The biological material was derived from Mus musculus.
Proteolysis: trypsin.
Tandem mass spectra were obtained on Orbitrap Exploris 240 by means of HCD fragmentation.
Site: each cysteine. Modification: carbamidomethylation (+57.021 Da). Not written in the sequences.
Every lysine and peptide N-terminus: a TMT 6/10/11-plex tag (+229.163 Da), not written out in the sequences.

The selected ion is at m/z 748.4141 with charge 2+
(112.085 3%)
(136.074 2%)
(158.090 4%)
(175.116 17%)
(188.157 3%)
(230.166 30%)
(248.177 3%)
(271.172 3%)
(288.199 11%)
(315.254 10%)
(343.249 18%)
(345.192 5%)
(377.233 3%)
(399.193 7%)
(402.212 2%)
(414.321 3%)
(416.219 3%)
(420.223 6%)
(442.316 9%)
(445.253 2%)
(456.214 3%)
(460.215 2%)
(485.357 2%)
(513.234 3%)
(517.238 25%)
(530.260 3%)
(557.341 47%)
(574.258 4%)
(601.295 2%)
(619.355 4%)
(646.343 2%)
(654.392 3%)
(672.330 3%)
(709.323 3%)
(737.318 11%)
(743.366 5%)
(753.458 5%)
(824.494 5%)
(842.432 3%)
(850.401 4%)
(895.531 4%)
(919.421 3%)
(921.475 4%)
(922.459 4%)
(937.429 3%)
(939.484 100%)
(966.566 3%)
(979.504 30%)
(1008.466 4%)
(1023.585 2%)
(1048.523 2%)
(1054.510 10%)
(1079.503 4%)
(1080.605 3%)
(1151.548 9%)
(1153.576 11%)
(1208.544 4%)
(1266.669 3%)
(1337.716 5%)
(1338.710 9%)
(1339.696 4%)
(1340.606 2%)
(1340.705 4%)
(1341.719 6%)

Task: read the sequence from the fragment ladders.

For the precursor at m/z 748.4141 in charge state 2+, the neutral mass is 1494.814 Da.

y-ion series, C-terminus onward, starting at 19.018 (water plus a proton):
y1 175.116: +156.098 = R
y 416.219: +241.103 = residues left unassigned
y 530.260: +114.041 = possibly N, or G + G
y 601.295: +71.035 = A
y 672.330: +71.035 = A
y 743.366: +71.036 = A
y 842.432: +99.066 = V
y 939.484: +97.052 = P
y 1054.510: +115.026 = D
y 1153.576: +99.066 = V
Beyond the last y ion, up to the whole peptide (MH+): 342.24 = L/I with the terminal +229.16

With a proton (1.007) as the starting point, the b ladder from the N-terminus reads:
b1 343.249: +342.242 = L/I with the terminal +229.16
b2 442.316: +99.067 = V
b3 557.341: +115.025 = D
b4 654.392: +97.051 = P
b5 753.458: +99.066 = V
b6 824.494: +71.036 = A
b7 895.531: +71.037 = A
b8 966.566: +71.035 = A
b9 1023.585: +57.019 = G
b10 1080.605: +57.020 = G

These steps get as far as LVDPVAAAGG<gap 241.103>R, leaving the gaps open. L is written for L/I.

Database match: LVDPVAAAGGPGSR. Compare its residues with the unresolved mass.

Gap 241.103 -> PGS (241.106)
Calculated mass 1494.836 Da; observed 1494.814 Da.

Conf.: 0.99
Annotation: 112.085 -> imm R-NH3, 158.090 -> y1-NH3, 175.116 -> y1, 230.166 -> whole tag, 315.254 -> a1, 343.249 -> b1, 399.193 -> y4-NH3, 414.321 -> a2, 416.219 -> y4, 442.316 -> b2, 456.214 -> y5-NH3, 513.234 -> y6-NH3, 530.260 -> y6, 557.341 -> b3, 601.295 -> y7, 654.392 -> b4, 672.330 -> y8, 743.366 -> y9, 753.458 -> b5, 824.494 -> b6, 842.432 -> y10, 895.531 -> b7, 921.475 -> y11-H2O, 922.459 -> y11-NH3, 939.484 -> y11, 966.566 -> b8, 1023.585 -> b9, 1054.510 -> y12, 1080.605 -> b10, 1153.576 -> y13